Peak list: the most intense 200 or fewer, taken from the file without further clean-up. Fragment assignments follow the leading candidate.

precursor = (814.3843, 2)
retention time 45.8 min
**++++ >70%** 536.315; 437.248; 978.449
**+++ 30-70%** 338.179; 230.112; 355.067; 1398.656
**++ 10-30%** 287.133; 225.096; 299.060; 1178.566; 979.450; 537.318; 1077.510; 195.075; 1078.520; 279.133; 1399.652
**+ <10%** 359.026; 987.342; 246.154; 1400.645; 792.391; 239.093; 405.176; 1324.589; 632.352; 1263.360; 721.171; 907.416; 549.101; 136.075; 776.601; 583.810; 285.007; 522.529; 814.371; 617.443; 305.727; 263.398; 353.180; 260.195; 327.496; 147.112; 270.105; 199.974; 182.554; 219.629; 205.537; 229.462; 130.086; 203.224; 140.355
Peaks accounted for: y1-NH3 at 130.086, imm. Y at 136.075, y1 at 147.112, b2 at 230.112, y2 at 260.195, b3-NH3 at 270.105, b3 at 287.133, y6 at 632.352, y7 at 792.391, y8 at 907.416, y9 at 978.449, y9 isotope at 979.450, y10 at 1077.510, y10 isotope at 1078.520, y11 at 1178.566, y12-NH3 at 1324.589, y13 at 1398.656, y13 isotope at 1399.652, y13 2nd isotope at 1400.645
Possible identities:
1. TQGYTVADC[Carbamidomethyl]TAEAIK - very strong, 99%
Mods: carbamidomethylation on C9
Formula: C68H110N18O26S
Calculated monoisotopic mass: 1626.7559 Da
Precursor mass error: -1.2 ppm
Share of listed intensity explained: 37%
Bond coverage: 10 of 14
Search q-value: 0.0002
Species: Saccharomyces cerevisiae
Precursor neutral mass: 1626.754 Da
Stretches of unproven order: T1-Q2, T10-A13

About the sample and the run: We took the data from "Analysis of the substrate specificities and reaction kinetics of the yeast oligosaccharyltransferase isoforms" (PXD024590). Species sampled: Saccharomyces cerevisiae. Cleavage enzyme: trypsin. Tandem mass spectra were obtained on Q Exactive by means of HCD fragmentation.